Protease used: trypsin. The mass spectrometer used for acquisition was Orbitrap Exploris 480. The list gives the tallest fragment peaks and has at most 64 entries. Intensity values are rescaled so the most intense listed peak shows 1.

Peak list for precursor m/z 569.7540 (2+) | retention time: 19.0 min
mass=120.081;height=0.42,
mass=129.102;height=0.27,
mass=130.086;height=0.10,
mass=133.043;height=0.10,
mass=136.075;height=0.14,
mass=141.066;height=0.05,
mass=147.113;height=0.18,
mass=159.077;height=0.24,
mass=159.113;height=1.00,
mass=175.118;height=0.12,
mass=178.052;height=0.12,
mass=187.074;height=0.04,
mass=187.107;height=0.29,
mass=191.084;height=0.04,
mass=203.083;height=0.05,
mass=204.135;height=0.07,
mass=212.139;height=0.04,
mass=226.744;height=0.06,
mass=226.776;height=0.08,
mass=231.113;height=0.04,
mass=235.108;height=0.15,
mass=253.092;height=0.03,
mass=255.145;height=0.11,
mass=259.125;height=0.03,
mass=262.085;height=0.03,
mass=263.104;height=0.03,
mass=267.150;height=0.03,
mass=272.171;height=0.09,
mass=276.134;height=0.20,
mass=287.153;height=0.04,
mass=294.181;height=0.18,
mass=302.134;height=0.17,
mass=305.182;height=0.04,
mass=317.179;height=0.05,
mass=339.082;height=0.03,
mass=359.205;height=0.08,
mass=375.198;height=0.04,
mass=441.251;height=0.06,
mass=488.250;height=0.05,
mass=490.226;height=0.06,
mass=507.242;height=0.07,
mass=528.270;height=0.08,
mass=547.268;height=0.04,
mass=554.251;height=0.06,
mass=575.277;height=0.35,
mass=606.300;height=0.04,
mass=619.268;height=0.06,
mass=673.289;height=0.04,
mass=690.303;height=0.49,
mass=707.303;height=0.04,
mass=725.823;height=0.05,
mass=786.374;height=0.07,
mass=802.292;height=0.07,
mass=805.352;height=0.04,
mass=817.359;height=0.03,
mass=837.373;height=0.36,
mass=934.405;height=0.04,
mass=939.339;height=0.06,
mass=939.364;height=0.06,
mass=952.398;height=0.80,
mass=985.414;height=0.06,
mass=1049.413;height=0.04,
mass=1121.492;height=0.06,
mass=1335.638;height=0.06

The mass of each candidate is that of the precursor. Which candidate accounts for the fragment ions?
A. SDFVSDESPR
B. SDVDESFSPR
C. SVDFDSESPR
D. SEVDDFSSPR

(C)
b and y ion matches: 5 for A, 5 for B, 10 for C and 3 for D.

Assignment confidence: 99%
Ions assigned:
159.11 a2+
952.40 y8+
690.30 y6+
120.08 imm(F)
837.37 y7+
575.28 y5+
187.11 b2+
302.13 b3+
235.11 internal-DF-CO
175.12 y1+
255.15 y2-NH3+
272.17 y2+
359.21 y3+
488.25 y4+
263.10 internal-DF